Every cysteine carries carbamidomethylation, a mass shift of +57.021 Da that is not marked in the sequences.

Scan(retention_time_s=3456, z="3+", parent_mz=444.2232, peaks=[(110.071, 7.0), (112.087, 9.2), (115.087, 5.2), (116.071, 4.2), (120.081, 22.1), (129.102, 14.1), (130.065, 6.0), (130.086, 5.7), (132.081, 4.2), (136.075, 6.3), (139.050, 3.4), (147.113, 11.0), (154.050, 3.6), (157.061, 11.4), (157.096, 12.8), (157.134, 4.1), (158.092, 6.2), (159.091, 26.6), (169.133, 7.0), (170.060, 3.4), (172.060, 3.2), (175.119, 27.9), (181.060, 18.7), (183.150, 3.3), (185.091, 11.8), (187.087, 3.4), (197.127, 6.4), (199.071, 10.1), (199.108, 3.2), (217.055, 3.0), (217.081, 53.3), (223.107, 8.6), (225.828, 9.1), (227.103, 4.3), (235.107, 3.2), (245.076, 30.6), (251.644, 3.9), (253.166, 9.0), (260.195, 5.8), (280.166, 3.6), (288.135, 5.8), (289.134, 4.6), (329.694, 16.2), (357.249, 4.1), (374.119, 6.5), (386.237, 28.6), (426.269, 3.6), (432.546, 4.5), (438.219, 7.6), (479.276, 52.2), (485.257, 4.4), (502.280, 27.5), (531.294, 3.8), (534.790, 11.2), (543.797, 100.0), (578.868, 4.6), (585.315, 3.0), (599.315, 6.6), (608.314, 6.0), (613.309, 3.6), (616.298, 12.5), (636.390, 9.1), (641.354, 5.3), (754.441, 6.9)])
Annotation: y1 = 175.119; y4 = 502.280; y4^2 = 251.644; y5^2 = 329.694; y6^2 = 386.237; y7^2 = 479.276; y8^2 = 543.797; y9^2 = 608.314; b2 = 245.076; b3 = 374.119; y1-NH3 = 158.092; y2-NH3 = 289.134; y4-NH3 = 485.257; y5-NH3 = 641.354; y6-NH3 = 754.441; y8-H2O^2 = 534.790; y9-H2O^2 = 599.315; a2 = 217.081; p-H2O^3 = 438.219; int(PV-CO) = 169.133; int(PV) = 197.127; int(EWLR) = 585.315; imm. R-NH3 = 112.087; imm. W = 159.091
Hits:
- DEEWLRPVMR (99%)
Chemical formula: C58H91N17O17S | Calculated monoisotopic mass: 1329.6500 Da | Error: -1.6 ppm | Matched intensity: 62% | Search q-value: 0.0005 | From protein: SWI/SNF complex subunit SMARCC1 (SMARCC1, Q92922) | Protein positions: 215-224 | Species: Homo sapiens | Order taken from the database: P7-M9

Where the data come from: Derived from Homo sapiens. Recorded for this sample: strain: Expi293F; material: purified recombinant PBAF complex bound to acetylated nucleosome; treatment: DSS cross-linking with ADP-BeF3. For digestion, trypsin was used. Note that the data were acquired on Q Exactive with HCD fragmentation.